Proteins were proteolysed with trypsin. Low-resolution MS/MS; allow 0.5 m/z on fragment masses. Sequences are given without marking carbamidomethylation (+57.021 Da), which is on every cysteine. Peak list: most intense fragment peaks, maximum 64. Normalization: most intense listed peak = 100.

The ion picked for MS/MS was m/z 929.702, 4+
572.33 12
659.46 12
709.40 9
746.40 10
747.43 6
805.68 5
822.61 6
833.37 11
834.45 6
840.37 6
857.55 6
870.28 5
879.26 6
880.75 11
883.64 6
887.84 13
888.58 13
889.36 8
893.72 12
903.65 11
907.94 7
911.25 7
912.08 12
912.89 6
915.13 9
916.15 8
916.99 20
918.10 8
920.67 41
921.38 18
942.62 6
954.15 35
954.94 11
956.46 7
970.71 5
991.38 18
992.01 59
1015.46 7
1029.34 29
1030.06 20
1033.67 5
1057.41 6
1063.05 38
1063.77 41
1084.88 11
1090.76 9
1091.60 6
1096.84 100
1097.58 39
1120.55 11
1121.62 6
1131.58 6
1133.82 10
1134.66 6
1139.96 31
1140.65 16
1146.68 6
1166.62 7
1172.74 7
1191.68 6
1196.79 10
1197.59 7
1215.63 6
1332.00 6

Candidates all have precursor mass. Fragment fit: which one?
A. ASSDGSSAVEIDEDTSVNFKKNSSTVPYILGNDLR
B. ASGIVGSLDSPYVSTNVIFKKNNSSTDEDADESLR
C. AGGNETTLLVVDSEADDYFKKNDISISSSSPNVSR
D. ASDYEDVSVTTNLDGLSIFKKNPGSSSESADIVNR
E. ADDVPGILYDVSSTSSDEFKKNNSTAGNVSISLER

C. Count the b and y ions that match: 5 for A, 15 for B, 20 for C, 8 for D and 6 for E.

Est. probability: 99%
Annotated peaks: {"y30+++": 1096.84, "b20++": 1063.77, "y9": 920.67, "y29+++": 1063.05, "y26+++": 954.15, "y31+++": 1139.96, "y28+++": 1029.34, "b18-H2O++": 916.99, "y24+++": 887.84, "y6": 659.46, "y5": 572.33, "y8": 833.37, "y11": 1120.55, "y33+++": 1196.79, "y7": 746.40, "b10": 956.46, "b9": 857.55, "y8 iso1": 834.45, "y11 iso1": 1121.62, "b9-NH3": 840.37, "y7 iso1": 747.43, "y10": 1033.67}